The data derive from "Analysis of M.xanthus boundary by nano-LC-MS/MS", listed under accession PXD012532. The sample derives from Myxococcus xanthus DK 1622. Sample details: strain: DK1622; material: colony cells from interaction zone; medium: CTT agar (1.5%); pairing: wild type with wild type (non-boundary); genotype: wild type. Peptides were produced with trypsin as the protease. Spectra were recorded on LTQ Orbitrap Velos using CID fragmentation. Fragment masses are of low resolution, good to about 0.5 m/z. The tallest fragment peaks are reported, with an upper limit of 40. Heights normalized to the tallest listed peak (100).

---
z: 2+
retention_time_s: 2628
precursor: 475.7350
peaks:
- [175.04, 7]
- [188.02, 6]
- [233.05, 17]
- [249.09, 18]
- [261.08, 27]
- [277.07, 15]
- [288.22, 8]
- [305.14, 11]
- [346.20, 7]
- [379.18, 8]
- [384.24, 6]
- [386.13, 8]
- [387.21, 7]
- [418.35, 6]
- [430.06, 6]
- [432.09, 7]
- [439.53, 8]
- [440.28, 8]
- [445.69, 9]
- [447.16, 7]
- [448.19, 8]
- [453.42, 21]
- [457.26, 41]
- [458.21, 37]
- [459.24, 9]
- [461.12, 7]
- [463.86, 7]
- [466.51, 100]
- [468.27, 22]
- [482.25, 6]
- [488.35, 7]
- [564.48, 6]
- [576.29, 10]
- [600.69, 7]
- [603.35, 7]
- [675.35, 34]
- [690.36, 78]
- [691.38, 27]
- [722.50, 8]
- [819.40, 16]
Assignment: MESDTVLR, firm
Modifications: none
Share of listed intensity explained: 45%
Taxon: Myxococcus xanthus
Neutral mass: 949.455 Da
Residues whose order the peaks leave open: T5-V6
Labelled peaks: 175.04 is y1 | 233.05 is a2 | 261.08 is b2 | 288.22 is y2 | 466.51 is precursor-H2O++ | 488.35 is y4 | 603.35 is y5 | 690.36 is y6 | 691.38 is y6 isotope | 819.40 is y7